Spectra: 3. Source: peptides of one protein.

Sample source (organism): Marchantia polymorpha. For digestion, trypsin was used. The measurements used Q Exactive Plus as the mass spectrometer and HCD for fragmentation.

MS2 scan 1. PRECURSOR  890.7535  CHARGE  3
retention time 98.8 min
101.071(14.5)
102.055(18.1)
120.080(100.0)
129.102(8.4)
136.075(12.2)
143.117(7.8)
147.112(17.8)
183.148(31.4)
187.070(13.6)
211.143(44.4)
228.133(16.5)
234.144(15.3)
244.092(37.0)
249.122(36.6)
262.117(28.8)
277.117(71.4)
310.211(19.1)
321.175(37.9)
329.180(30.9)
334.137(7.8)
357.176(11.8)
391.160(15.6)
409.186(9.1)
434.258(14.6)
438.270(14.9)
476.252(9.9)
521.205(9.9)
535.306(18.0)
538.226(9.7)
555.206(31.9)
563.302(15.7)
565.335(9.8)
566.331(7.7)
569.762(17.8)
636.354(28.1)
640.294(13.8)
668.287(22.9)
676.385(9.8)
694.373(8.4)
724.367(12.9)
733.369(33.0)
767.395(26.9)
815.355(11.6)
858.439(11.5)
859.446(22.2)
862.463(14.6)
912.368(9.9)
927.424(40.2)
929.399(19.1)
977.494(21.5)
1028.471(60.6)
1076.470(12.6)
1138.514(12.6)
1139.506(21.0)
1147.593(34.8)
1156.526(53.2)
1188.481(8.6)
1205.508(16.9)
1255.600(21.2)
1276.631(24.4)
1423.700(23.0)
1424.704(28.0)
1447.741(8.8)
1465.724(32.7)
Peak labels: 101.07 -> immonium Q; 102.06 -> immonium E; 120.08 -> immonium F; 129.10 -> y1-H2O; 136.08 -> immonium Y; 147.11 -> y1; 183.15 -> internal PL-CO; 211.14 -> internal PL; 228.13 -> internal VQ; 234.14 -> y2; 249.12 -> a2; 262.12 -> internal FN; 277.12 -> b2; 310.21 -> internal PLV; 321.18 -> y3; 329.18 -> internal VQT; 391.16 -> internal NFE; 409.19 -> internal FNF; 434.26 -> y4; 438.27 -> internal PLVQ; 535.31 -> y5; 538.23 -> internal FNFE; 555.21 -> b4; 569.76 -> y10-H2O++; 636.35 -> y6; 640.29 -> a5; 668.29 -> b5; 724.37 -> y13-H2O++; 733.37 -> y13++; 767.40 -> y7; 815.36 -> b6; 912.37 -> b7-NH3; 927.42 -> y8; 929.40 -> b7; 1028.47 -> y9; 1076.47 -> b8; 1138.51 -> y10-H2O; 1139.51 -> y10-NH3; 1156.53 -> y10; 1188.48 -> b9-NH3; 1205.51 -> b9; 1255.60 -> y11; 1465.72 -> y13
Best hit: FEYDIFNFEPLVQTC[Carbamidomethyl]MTTLSSK
Match confidence: 99%
Likely interfering peptide: GEGLFEGLDWLSDTLK, 2+, precursor 890.44. Ions: 187.07 -> b2; 244.09 -> b3; 357.18 -> b4; 563.30 -> y5; 676.39 -> y6; 862.46 -> y7; 977.49 -> y8; 1147.59 -> y10; 1276.63 -> y11; 1423.70 -> y12

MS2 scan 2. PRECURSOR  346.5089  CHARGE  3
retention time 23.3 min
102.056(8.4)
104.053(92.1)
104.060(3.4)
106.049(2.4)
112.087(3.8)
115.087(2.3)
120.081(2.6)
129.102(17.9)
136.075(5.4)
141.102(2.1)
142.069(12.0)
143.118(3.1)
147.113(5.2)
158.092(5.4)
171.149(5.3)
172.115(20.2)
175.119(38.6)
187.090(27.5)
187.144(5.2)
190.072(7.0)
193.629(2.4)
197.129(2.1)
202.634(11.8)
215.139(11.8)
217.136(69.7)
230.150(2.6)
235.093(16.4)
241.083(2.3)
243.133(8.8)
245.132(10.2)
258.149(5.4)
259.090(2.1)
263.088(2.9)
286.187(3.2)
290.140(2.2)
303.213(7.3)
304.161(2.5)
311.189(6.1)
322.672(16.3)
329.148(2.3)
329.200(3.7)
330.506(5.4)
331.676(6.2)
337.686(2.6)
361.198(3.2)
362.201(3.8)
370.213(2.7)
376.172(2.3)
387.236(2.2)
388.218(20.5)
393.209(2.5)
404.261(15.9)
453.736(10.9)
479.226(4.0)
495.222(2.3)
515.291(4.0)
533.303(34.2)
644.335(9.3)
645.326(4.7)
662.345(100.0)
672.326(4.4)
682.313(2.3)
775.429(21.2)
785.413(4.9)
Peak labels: 102.06 -> immonium E; 104.05 -> immonium M; 112.09 -> immonium R-NH3; 158.09 -> y1-NH3; 175.12 -> y1; 193.63 -> y3-H2O++; 202.63 -> y3++; 215.14 -> internal IE-CO; 217.14 -> internal MI-CO; 230.15 -> internal TK; 235.09 -> a2; 241.08 -> internal EE-H2O; 243.13 -> internal IE; 245.13 -> internal MI; 258.15 -> y4-H2O++; 259.09 -> internal EE; 263.09 -> b2; 286.19 -> y2-NH3; 303.21 -> y2; 322.67 -> y5-H2O++; 331.68 -> y5++; 376.17 -> b3; 387.24 -> y3-NH3; 388.22 -> y6++; 404.26 -> y3; 453.74 -> y7++; 515.29 -> y4-H2O; 533.30 -> y4; 644.34 -> y5-H2O; 662.35 -> y5; 775.43 -> y6
Best hit: MMIEETKR
Match confidence: 99%

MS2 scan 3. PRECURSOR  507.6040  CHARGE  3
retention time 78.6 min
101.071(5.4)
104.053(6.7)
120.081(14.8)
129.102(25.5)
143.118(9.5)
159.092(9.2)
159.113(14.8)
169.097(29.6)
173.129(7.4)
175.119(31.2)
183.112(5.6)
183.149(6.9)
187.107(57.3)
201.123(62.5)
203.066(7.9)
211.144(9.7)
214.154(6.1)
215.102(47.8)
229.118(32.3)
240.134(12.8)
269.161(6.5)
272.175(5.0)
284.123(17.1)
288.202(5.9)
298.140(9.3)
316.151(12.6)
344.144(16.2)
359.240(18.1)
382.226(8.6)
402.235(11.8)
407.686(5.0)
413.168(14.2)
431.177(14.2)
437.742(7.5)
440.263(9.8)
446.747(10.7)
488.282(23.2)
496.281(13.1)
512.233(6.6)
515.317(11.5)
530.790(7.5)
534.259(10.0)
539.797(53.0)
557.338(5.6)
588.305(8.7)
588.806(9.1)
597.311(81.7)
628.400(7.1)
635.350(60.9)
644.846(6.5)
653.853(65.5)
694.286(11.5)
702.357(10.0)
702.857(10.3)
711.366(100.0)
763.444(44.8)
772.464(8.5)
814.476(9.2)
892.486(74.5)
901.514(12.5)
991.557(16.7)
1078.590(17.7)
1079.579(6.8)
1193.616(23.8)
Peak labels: 120.08 -> immonium F; 175.12 -> y1; 187.11 -> a2; 201.12 -> internal DI-CO; 203.07 -> internal DS; 215.10 -> b2; 229.12 -> internal DI; 288.20 -> y2; 298.14 -> internal IDS-H2O; 316.15 -> internal IDS; 344.14 -> internal DID; 359.24 -> y3; 382.23 -> y6++; 431.18 -> internal DIDS; 437.74 -> y7-H2O++; 446.75 -> y7++; 488.28 -> y4; 496.28 -> y8++; 512.23 -> b5-H2O; 530.79 -> y9-H2O++; 539.80 -> y9++; 588.31 -> y10-H2O++; 588.81 -> y10-H2O++ isotope; 597.31 -> y10++; 635.35 -> y5; 644.85 -> y11-H2O++; 653.85 -> y11++; 702.36 -> y12-H2O++; 702.86 -> y12-NH3++; 711.37 -> y12++; 763.44 -> y6; 892.49 -> y7; 991.56 -> y8; 1078.59 -> y9; 1193.62 -> y10
Best hit: VDIDSVEKFEALR
Match confidence: 99%

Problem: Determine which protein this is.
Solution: T-complex protein 1 subunit epsilon (AXG93_392s1240, A0A176WSJ9).

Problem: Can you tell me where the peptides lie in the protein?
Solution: FEYDIFNFEPLVQTCMTTLSSK (151-172), VDIDSVEKFEALR (262-274), MMIEETKR (389-396).

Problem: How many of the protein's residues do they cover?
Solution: Out of 535 residues, 43; that is 8%.